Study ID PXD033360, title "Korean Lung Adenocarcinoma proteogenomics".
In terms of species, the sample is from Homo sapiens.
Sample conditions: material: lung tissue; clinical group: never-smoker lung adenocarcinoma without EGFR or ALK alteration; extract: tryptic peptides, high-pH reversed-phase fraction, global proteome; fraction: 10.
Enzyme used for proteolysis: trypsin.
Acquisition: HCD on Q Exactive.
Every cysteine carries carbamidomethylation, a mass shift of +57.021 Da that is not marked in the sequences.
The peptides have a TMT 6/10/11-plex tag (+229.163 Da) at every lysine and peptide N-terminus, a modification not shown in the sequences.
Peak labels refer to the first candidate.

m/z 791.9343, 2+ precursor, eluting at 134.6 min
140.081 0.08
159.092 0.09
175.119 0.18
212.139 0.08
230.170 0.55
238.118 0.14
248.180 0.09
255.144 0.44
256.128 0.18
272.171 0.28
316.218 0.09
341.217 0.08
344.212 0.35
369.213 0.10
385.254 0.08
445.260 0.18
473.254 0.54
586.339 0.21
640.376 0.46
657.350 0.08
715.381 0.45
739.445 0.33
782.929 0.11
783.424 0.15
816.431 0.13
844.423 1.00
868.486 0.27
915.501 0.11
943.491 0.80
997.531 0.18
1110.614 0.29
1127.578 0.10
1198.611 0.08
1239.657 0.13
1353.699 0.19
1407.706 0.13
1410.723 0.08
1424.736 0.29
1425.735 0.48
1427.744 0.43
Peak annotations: 175.119 y(1) +R; 272.171 y(2) +P; 385.254 y(3) +L; 640.376 y(6) +PSA; 739.445 y(7) +V; 868.486 y(8) +E; 997.531 y(9) +E; 1110.614 y(10) +L; 1239.657 y(11) +Q(deam); 344.212 b(1) +N; 473.254 b(2) +Q(deam); 586.339 b(3) +L; 715.381 b(4) +E; 844.423 b(5) +E; 943.491 b(6) +V; 1127.578 b(8) +PS; 1198.611 b(9) +A; 255.144 y(2)-17; 316.218 a(1); 445.260 a(2); 816.431 a(5); 915.501 a(6); 782.929 prec-18^2; 783.424 prec-17^2; 238.118 internal PSA-18; 256.128 internal PSA; 369.213 internal PSAL; 230.170 intact tag
Proposed sequence: NQ(deam)LEEVPSALPR
Confidence: very high, 99%
Calculated monoisotopic mass: 1581.8565 Da
Error: -1.6 ppm
Matched intensity: 79%
Cleavages seen: 10 of 11
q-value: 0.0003
Species: Homo sapiens
Neutral mass: 1581.854 Da